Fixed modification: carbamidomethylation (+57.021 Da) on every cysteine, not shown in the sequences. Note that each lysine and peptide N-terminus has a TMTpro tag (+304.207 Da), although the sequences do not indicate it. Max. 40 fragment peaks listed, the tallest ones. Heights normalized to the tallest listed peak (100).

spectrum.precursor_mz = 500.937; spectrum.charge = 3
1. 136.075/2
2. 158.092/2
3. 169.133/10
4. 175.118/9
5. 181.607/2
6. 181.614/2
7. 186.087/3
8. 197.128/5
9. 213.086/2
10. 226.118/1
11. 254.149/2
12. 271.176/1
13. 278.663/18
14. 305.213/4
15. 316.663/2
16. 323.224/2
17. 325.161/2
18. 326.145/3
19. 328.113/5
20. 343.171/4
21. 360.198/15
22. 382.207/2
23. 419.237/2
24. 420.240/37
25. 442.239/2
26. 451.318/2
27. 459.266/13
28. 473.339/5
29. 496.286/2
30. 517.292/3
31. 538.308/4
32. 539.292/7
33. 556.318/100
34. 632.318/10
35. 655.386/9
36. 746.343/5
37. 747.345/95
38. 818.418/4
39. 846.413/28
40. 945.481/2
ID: DPDDVVPVGQR
Assignment confidence: very high, 99%
Modifications: only the fixed ones
Elemental formula: C58[13C]7H106N16[15N]2O22
Explained intensity: 91%
Taxon: Homo sapiens
Neutral mass: 1499.789 Da
Residues whose order the peaks leave open: G9-Q10
Ion assignments: y1-NH3 at 158.092 | VP-CO internal at 169.133 | y1 at 175.118 | GQ internal at 186.087 | VP internal at 197.128 | PD internal at 213.086 | PVG internal at 254.149 | y5++ at 278.663 | whole tag at 305.213 | PDD internal at 328.113 | y3-NH3 at 343.171 | y3 at 360.198 | PVGQ internal at 382.207 | b1 at 420.240 | y4-NH3 at 442.239 | y4 at 459.266 | b2 at 517.292 | y5-NH3 at 539.292 | y5 at 556.318 | b3 at 632.318 | y6 at 655.386 | b4 at 747.345 | a5 at 818.418 | b5 at 846.413 | b6 at 945.481

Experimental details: The sample material stems from Homo sapiens. The proteins were cleaved with trypsin. Setup: Orbitrap Eclipse, HCD.